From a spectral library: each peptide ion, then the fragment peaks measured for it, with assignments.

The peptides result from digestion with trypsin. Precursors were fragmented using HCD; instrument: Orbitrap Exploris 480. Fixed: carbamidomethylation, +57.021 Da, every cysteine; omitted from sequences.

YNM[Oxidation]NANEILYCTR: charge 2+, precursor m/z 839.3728
(1525.638, 18)
(1461.644, 13)
(1400.631, 10) (y11)
(1336.627, 15) (y11-64)
(1264.566, 5)
(1253.593, 62) (y10)
(1236.565, 10) (y10-17)
(1219.529, 5)
(1139.550, 54) (y9)
(1079.486, 5) (b9)
(1068.513, 98) (y8)
(1051.491, 9) (y8-17)
(1050.503, 6) (y8-18)
(954.471, 44) (y7)
(936.462, 7) (y7-18)
(853.313, 4) (b7)
(836.288, 11) (b7-17)
(835.418, 6)
(825.427, 57) (y6)
(819.261, 5)
(798.859, 5)
(722.327, 7)
(712.344, 100) (y5)
(707.245, 6) (b6-17)
(610.229, 13) (b5)
(599.260, 82) (y4)
(593.201, 12) (b5-17)
(582.234, 6) (y4-17)
(572.339, 10)
(565.207, 4)
(546.231, 6) (b5-64)
(539.191, 6) (b4)
(529.204, 5)
(522.165, 6) (b4-17)
(494.170, 5)
(477.143, 5)
(458.166, 5)
(447.165, 11) (int. NM[Oxidation]NA)
(436.197, 45) (y3)
(425.148, 19) (b3)
(419.169, 6) (y3-17)
(408.122, 5) (b3-17)
(376.128, 6) (int. NM[Oxidation]N)
(361.150, 7) (b3-64)
(344.124, 5)
(333.122, 9) (int. M[Oxidation]NA)
(279.113, 4)
(278.113, 26) (b2)
(276.167, 14) (y2)
(262.086, 25) (int. NM[Oxidation])
(261.087, 7) (b2-17)
(250.118, 6) (a2)
(233.092, 9)
(217.065, 4)
(203.102, 6)
(198.087, 7)
(181.061, 5)
(175.119, 19) (y1)
(143.118, 4)
(136.075, 77) (Y immonium)
(133.043, 5) (C(cam) immonium)
(129.102, 15)
(120.081, 5)
(110.071, 10)
How sure: confident

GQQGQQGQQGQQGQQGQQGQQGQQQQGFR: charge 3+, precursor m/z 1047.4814
(1574.738, 25) (y14)
(1438.636, 12) (b14)
(1421.615, 10) (b14-17)
(1389.658, 32) (y12)
(1372.634, 14) (y12-17)
(1261.600, 77) (y11)
(1253.558, 23) (b12)
(1244.573, 16) (y11-17)
(1236.536, 19) (b12-17)
(1204.578, 16) (y10)
(1125.499, 24) (b11)
(1108.476, 18) (b11-17)
(1076.520, 55) (y9)
(1059.494, 16) (y9-17)
(997.441, 13) (b10)
(948.462, 100) (y8)
(944.441, 11) (y17^2)
(940.420, 38) (b9)
(931.435, 12) (y8-17)
(923.396, 27) (b9-17)
(922.410, 12) (b9-18)
(906.370, 13)
(891.442, 17) (y7)
(843.396, 10) (y15-17^2)
(829.389, 10)
(812.362, 33) (b8)
(795.337, 29) (b8-17)
(794.353, 13) (b8-18)
(778.310, 14)
(763.383, 51) (y6)
(755.342, 16)
(738.315, 21)
(701.331, 10)
(686.327, 10)
(684.305, 16) (b7)
(667.280, 11) (b7-17)
(635.324, 48) (y5)
(627.283, 53) (b6)
(610.256, 42) (b6-17)
(609.272, 13) (b6-18)
(593.229, 18)
(516.252, 15)
(507.266, 46) (y4)
(499.225, 41) (b5)
(482.198, 40) (b5-17)
(465.171, 18)
(442.203, 25) (int. QQGQ)
(425.176, 31)
(424.192, 11)
(388.193, 10)
(379.208, 65) (y3)
(371.166, 23) (b4)
(354.139, 13) (b4-17)
(322.186, 13) (y2)
(314.145, 67) (b3)
(297.119, 44) (b3-17)
(296.135, 11) (b3-18)
(257.124, 11) (int. QQ)
(240.098, 13)
(203.113, 12)
(186.087, 45) (b2)
(175.118, 38) (y1)
(169.060, 14) (b2-17)
(129.065, 11)
How sure: confident

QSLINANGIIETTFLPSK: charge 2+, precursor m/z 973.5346
(1617.876, 12) (y15)
(1597.856, 6) (b15-18)
(1515.768, 4)
(1504.797, 41) (y14)
(1487.774, 8) (y14-17)
(1390.754, 20) (y13)
(1319.717, 33) (y12)
(1302.694, 4) (y12-17)
(1205.674, 23) (y11)
(1174.608, 4)
(1157.589, 4)
(1148.652, 7) (y10)
(1043.518, 4)
(1035.569, 32) (y9)
(989.535, 4)
(964.526, 14) (precursor-18^2)
(956.016, 4)
(922.486, 18) (y8)
(894.467, 6) (b9-17)
(793.444, 14) (y7)
(781.383, 12) (b8-17)
(764.354, 4)
(692.396, 9) (y6)
(610.318, 21) (b6-17)
(609.335, 5) (b6-18)
(592.299, 5)
(591.350, 9) (y5)
(556.283, 7)
(539.281, 8) (b5-17)
(538.295, 6) (b5-18)
(511.287, 4)
(470.233, 4)
(457.265, 6) (int. IIET)
(444.280, 22) (y4)
(442.268, 9) (b4)
(425.239, 7) (b4-17)
(424.255, 6) (b4-18)
(414.271, 5) (a4)
(397.243, 10)
(396.260, 4)
(357.151, 4) (int. NANG)
(341.217, 4) (int. LIN)
(331.197, 100) (y3)
(329.181, 50) (b3)
(313.186, 7) (y3-18)
(312.154, 5) (b3-17)
(311.171, 30) (b3-18)
(301.186, 7) (a3)
(294.144, 5)
(283.176, 4)
(234.144, 12) (y2)
(228.134, 7) (int. IN)
(216.097, 36) (b2)
(201.123, 4) (int. SL)
(199.180, 4)
(199.071, 4) (b2-17)
(198.087, 11) (b2-18)
(188.103, 7) (a2)
(186.087, 4) (int. NA)
(185.092, 4) (int. PS)
(171.076, 4)
(147.112, 9) (y1)
(129.102, 5) (y1-18)
(120.081, 8) (F immonium)
How sure: confident

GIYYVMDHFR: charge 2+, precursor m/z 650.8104
(1201.613, 7)
(1130.560, 17)
(1130.531, 16)
(1073.555, 5)
(1029.420, 3)
(1002.518, 32)
(967.444, 41) (y7)
(950.422, 3) (y7-17)
(949.434, 3) (y7-18)
(901.474, 26)
(901.373, 2)
(830.434, 23)
(804.381, 49) (y6)
(787.355, 3) (y6-17)
(715.409, 18)
(705.312, 40) (y5)
(630.198, 10)
(602.325, 17)
(574.272, 10) (y4)
(565.757, 5) (y8^2)
(489.241, 12)
(484.224, 6) (y7^2)
(476.261, 3)
(469.246, 3)
(459.246, 28) (y3)
(402.694, 4) (y6^2)
(382.208, 3)
(374.215, 12)
(372.189, 3)
(354.176, 2)
(341.182, 3)
(334.176, 19) (b3)
(327.133, 11) (int. YY)
(322.188, 4) (y2)
(303.178, 4)
(299.171, 4)
(299.139, 18) (int. YY-28)
(289.155, 5)
(283.140, 8)
(271.176, 6)
(263.138, 3) (int. YV)
(249.160, 3)
(247.111, 7)
(235.144, 4) (int. YV-28)
(230.113, 3)
(228.134, 20)
(226.119, 3)
(212.103, 3)
(201.123, 3)
(200.103, 2)
(175.119, 12) (y1)
(173.092, 3)
(171.112, 25) (b2)
(159.091, 3)
(155.082, 3)
(147.113, 7)
(143.118, 48) (a2)
(136.075, 100) (Y immonium)
(130.086, 3)
(129.102, 11)
(129.066, 4)
(120.081, 7) (F immonium)
(115.087, 3)
(110.071, 8) (H immonium)
How sure: confident